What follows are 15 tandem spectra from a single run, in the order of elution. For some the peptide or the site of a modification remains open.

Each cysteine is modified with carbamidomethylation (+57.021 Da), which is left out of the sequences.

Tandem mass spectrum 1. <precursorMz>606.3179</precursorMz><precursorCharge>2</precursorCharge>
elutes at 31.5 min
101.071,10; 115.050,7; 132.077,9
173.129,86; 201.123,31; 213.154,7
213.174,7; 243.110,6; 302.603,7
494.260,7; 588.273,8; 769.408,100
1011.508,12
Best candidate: SLGGQPPEAVEK (0.60)
Marked peaks:
769.408,y7+
1011.508,y10+
201.123,b2+
173.129,a2+
115.050,internal GG
243.110,internal GGQ
494.260,internal PPEAV
101.071,imm. Q

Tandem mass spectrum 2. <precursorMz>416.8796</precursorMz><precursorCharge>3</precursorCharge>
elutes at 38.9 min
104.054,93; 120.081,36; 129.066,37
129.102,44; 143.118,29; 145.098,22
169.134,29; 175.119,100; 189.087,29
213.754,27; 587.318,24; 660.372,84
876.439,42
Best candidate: AGLMSEEDLKR (0.90)
Modifications: none; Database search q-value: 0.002
Marked peaks:
175.119,y1+
660.372,y5+
876.439,y7+
129.066,b2+
104.054,imm. M

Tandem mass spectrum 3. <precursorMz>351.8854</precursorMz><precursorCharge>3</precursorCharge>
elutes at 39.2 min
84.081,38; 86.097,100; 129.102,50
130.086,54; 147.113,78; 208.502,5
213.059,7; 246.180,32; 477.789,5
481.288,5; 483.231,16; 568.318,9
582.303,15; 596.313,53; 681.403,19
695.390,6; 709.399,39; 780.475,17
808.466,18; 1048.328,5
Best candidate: VDRPNLLVK (0.99)
Modifications: none; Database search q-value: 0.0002
Marked peaks:
147.113,y1+
246.180,y2+
477.789,y8++
582.303,b5+
695.390,b6+
808.466,b7+
129.102,y1-H2O+
130.086,y1-NH3+
780.475,a7+
481.288,internal RPNL
483.231,internal DRPN
84.081,imm. K-NH3
86.097,imm. L/I

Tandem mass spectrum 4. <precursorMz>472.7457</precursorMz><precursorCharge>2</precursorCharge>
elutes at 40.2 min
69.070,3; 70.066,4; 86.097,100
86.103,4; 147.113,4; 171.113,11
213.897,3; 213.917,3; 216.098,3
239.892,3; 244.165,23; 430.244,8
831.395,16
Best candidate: IGNTEWPK (0.99)
Modifications: none; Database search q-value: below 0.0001
Marked peaks:
147.113,y1+
244.165,y2+
430.244,y3+
831.395,y7+
171.113,b2+
216.098,internal NT
70.066,imm. P
86.097,imm. L/I

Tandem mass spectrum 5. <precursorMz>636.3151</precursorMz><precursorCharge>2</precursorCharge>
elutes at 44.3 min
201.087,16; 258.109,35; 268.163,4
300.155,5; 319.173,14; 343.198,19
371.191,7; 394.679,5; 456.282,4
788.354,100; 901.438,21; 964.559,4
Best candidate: AEGLLPEQDGSR (0.90)
Modifications: none; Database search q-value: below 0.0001
Marked peaks:
319.173,y3+
788.354,y7+
394.679,y7++
901.438,y8+
201.087,b2+
258.109,b3+
371.191,b4+
343.198,a4+
300.155,internal EGL

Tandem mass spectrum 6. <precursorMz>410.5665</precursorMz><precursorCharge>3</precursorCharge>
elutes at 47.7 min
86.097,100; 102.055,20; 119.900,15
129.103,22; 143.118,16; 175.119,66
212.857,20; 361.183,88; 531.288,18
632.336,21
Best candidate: KLNLETGLADR (0.90)
Modifications: none; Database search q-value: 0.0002
Marked peaks:
175.119,y1+
361.183,y3+
531.288,y5+
632.336,y6+
86.097,imm. L/I
102.055,imm. E

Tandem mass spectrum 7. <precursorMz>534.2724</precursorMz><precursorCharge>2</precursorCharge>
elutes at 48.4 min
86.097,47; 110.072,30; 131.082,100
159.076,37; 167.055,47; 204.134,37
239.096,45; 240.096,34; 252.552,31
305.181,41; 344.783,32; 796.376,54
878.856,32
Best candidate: SALDNYVTGK (0.90)
Modifications: none; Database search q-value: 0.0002
Marked peaks:
204.134,y2+
305.181,y3+
796.376,y7+
159.076,b2+
131.082,a2+
86.097,imm. L/I

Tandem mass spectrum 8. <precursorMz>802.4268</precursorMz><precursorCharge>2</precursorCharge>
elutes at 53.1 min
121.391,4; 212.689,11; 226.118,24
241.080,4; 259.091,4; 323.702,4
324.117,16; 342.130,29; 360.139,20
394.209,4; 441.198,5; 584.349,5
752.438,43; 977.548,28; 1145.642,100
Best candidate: EETVPAPQPAPAGLAR (0.90)
Modifications: none; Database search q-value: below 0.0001
Marked peaks:
584.349,y6+
752.438,y8+
977.548,y10+
1145.642,y12+
259.091,b2+
360.139,b3+
241.080,b2-H2O+
342.130,b3-H2O+
441.198,b4-H2O+
226.118,internal PQ
394.209,internal PAPQ

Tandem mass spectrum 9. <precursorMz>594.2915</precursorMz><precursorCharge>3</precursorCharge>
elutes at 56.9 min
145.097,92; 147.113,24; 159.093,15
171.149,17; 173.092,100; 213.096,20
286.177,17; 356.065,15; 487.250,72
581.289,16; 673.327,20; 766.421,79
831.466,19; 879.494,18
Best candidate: TALAGEDDEAVKTAFDK (0.90)
Modifications: none; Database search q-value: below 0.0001
Marked peaks:
147.113,y1+
581.289,y5+
879.494,y8+
173.092,b2+
286.177,b3+
145.097,a2+

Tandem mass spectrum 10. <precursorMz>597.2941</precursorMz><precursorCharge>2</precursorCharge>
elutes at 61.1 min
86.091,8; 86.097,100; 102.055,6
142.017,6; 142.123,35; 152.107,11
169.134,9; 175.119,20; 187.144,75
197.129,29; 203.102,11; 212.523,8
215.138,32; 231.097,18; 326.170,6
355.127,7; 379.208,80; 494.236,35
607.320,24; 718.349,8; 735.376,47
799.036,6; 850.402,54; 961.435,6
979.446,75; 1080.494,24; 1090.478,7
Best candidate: LTEDQLDGFR (0.99)
Modifications: none; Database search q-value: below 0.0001
Marked peaks:
175.119,y1+
379.208,y3+
494.236,y4+
607.320,y5+
735.376,y6+
850.402,y7+
979.446,y8+
1080.494,y9+
215.138,b2+
718.349,y6-NH3+
961.435,y8-H2O+
197.129,b2-H2O+
326.170,b3-H2O+
187.144,a2+
203.102,internal TE-CO
231.097,internal TE
86.097,imm. L/I
102.055,imm. E

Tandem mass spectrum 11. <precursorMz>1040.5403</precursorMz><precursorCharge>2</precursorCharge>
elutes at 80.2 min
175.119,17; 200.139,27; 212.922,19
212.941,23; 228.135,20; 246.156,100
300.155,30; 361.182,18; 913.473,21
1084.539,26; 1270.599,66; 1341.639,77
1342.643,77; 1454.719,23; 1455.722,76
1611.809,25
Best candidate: QVLEGVIAGEGNPQEVVDAR (0.90)
Modifications: none; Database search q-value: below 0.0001
Marked peaks:
175.119,y1+
246.156,y2+
361.182,y3+
913.473,y8+
1084.539,y10+
1270.599,y12+
1341.639,y13+
1454.719,y14+
228.135,b2+
200.139,a2+
300.155,internal LEG
1342.643,y13+ M+1

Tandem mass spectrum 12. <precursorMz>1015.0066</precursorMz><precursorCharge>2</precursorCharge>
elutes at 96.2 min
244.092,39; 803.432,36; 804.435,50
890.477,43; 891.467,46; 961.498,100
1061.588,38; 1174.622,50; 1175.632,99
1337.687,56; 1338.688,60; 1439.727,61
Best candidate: LANEYTYNVASPFLAAER (0.90)
Modifications: none; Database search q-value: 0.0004
Marked peaks:
803.432,y7+
890.477,y8+
961.498,y9+
1174.622,y11+
1337.687,y12+
244.092,internal NE
1338.688,y12+ M+1

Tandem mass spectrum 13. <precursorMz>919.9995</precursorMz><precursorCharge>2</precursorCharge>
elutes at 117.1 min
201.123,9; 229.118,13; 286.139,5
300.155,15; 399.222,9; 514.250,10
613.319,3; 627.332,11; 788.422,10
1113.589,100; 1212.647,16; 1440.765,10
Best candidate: DIAVDLVPLDGAVESAVR (0.90)
Modifications: none; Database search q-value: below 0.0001
Marked peaks:
788.422,y8+
1113.589,y11+
1212.647,y12+
1440.765,y14+
229.118,b2+
300.155,b3+
399.222,b4+
514.250,b5+
627.332,b6+
201.123,a2+
286.139,internal AVD

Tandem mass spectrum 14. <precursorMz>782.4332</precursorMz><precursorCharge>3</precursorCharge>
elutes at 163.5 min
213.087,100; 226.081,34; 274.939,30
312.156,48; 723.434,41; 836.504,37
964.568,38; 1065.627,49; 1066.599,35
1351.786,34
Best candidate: ENPDVIIDVATLTGAIVAALGHR (0.60)
Marked peaks:
723.434,y7+
836.504,y8+
964.568,y10+
1065.627,y11+
226.081,b2-H2O+
213.087,internal PD
312.156,internal PDV

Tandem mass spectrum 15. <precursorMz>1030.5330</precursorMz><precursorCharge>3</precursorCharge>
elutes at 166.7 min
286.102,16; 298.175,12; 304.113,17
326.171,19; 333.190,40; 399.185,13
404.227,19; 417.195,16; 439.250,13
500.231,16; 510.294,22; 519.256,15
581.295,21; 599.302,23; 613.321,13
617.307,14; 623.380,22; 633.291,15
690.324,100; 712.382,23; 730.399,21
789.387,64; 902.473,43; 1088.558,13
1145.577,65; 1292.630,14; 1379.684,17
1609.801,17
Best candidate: ISDTLTVPDLLALQTESFGWLVGNDAWK (0.90)
Modifications: none; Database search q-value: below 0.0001
Marked peaks:
333.190,y2+
404.227,y3+
519.256,y4+
633.291,y5+
690.324,y6+
789.387,y7+
902.473,y8+
1088.558,y9+
1145.577,y10+
1292.630,y11+
1379.684,y12+
417.195,b4+
730.399,b7+
399.185,b4-H2O+
613.321,b6-H2O+
712.382,b7-H2O+
286.102,internal SDT-H2O
298.175,internal TVP
304.113,internal SDT
326.171,internal PDL
510.294,internal PDLLA
623.380,internal PDLLAL

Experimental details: Sample source (organism): Microbacterium sp. Proteins separated briefly by SDS-PAGE, excised as polyacrylamide bands, trypsin-digested; peptides analysed by nanoLC-MS/MS on a Q Exactive HF with a 180-min gradient. Recorded for this sample: strain: Viu2A. The digesting enzyme was trypsin. Instrument of acquisition: Q Exactive HF.